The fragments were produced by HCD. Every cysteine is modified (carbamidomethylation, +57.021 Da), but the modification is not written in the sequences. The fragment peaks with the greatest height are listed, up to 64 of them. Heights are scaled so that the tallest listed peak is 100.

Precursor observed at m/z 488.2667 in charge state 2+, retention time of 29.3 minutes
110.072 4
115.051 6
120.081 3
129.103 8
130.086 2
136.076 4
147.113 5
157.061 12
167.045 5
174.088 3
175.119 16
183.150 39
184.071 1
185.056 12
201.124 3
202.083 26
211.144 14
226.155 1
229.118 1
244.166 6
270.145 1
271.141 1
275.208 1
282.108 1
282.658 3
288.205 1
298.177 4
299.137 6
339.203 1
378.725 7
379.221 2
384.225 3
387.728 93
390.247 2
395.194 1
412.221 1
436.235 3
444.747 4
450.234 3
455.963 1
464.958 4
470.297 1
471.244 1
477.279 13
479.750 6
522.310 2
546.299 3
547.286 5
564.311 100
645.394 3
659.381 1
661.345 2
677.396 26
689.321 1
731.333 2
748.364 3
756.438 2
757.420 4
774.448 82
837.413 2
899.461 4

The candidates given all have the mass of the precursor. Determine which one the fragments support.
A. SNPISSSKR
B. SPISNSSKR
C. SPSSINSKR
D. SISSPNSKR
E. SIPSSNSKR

Option: A; peptide: SNPISSSKR. Number of matched b and y ions: 13 for A, 5 for B, 3 for C, 4 for D and 5 for E.

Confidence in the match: 0.99
Fragment annotation:
- y1, 175.119
- y3, 390.247
- y4, 477.279
- y5, 564.311
- y5++, 282.658
- y6, 677.396
- y6++, 339.203
- y7, 774.448
- y7++, 387.728
- y8++, 444.747
- b2, 202.083
- b3, 299.137
- b4, 412.221
- y5-H2O, 546.299
- y5-NH3, 547.286
- y6-H2O, 659.381
- y7-H2O, 756.438
- y7-NH3, 757.420
- y7-H2O++, 378.725
- y8-NH3++, 436.235
- b2-H2O, 184.071
- b2-NH3, 185.056
- b3-NH3, 282.108
- b4-NH3, 395.194
- a2, 174.088
- a3, 271.141
- a4, 384.225
- p-NH3++, 479.750
- int PI-CO, 183.150
- int IS, 201.124
- int PI, 211.144
- int PIS, 298.177